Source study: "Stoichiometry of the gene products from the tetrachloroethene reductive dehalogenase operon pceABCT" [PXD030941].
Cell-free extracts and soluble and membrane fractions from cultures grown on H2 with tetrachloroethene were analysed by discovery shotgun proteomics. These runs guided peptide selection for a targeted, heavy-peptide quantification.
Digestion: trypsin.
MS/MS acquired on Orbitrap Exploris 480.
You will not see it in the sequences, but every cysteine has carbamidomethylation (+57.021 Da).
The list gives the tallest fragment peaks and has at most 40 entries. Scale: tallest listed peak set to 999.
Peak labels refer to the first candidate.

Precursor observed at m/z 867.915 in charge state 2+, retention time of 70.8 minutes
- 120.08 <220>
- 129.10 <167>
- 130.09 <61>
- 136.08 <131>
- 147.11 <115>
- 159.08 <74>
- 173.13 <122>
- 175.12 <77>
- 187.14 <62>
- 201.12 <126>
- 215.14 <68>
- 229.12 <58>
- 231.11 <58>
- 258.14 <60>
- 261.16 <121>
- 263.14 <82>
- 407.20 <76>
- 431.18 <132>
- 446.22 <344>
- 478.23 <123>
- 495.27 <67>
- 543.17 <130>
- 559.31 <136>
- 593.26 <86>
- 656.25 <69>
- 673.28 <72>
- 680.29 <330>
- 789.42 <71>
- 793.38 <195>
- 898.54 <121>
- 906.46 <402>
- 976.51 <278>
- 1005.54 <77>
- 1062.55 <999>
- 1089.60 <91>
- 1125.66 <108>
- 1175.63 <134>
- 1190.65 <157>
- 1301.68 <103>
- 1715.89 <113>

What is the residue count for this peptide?
Length: 17 residues.

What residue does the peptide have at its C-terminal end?
Lysine (K)

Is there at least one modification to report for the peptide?
Modifications to report: none.

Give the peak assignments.
147.11 (y1); 407.20 (y3); 478.23 (y4); 593.26 (y5); 680.29 (y6); 793.38 (y7); 906.46 (y8); 1005.54 (y9); 1062.55 (y10); 1175.63 (y11); 159.08 (b2); 673.28 (b7); 129.10 (y1-H2O); 130.09 (y1-NH3); 258.14 (y2-H2O); 543.17 (b6-NH3); 656.25 (b7-NH3); 173.13 (int IS-CO); 201.12 (int IS)

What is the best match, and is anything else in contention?
1. SAGDDNIGVLISDAMEK (confidence 99%)

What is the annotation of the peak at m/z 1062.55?
m/z 1062.55 is assigned as y10, that is, the last 10 residues (GVLISDAMEK), charge 1+.